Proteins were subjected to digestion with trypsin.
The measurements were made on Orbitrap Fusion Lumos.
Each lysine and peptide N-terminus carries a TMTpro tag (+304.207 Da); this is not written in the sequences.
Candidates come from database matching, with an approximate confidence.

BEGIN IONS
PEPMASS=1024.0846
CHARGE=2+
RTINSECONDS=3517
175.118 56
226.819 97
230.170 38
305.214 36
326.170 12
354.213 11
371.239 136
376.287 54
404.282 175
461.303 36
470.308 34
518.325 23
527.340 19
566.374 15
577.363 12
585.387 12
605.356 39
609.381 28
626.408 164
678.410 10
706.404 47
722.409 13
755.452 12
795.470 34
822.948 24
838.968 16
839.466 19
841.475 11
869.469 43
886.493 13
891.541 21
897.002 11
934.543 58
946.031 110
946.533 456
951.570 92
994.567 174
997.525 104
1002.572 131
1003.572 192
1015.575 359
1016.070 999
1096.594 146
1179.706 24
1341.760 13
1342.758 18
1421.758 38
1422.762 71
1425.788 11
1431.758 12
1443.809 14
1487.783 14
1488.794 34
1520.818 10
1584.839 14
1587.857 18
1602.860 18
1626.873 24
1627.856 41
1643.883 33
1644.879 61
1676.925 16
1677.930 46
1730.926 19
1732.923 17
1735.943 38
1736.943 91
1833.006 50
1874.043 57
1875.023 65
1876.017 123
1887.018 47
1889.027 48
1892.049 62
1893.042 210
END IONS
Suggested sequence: VGGSTYQVPVEVRPVR - near certain
Formula: C85[13C]7H152N24[15N]2O26 | Bond coverage: 13 of 15 | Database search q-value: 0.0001 | Measured neutral mass: 2046.155 Da
Peak labels: 175.118 (y1) | 305.214 (tag ion) | 326.170 (int. PVE) | 354.213 (y3-NH3) | 371.239 (y3) | 376.287 (a1) | 404.282 (b1) | 461.303 (b2) | 518.325 (b3) | 527.340 (y4) | 577.363 (a4) | 605.356 (b4) | 609.381 (y5-NH3) | 626.408 (y5) | 678.410 (a5) | 706.404 (b5) | 755.452 (y6) | 838.968 (b13^2) | 839.466 (b13^2 M+1) | 841.475 (a6) | 869.469 (b6) | 934.543 (y8-NH3) | 951.570 (y8) | 997.525 (b7) | 1015.575 (precursor-NH3^2) | 1096.594 (b8) | 1341.760 (y11) | 1342.758 (y11 M+1) | 1421.758 (b11) | 1425.788 (y12-NH3) | 1520.818 (b12) | 1643.883 (y15) | 1644.879 (y15 M+1) | 1676.925 (b13)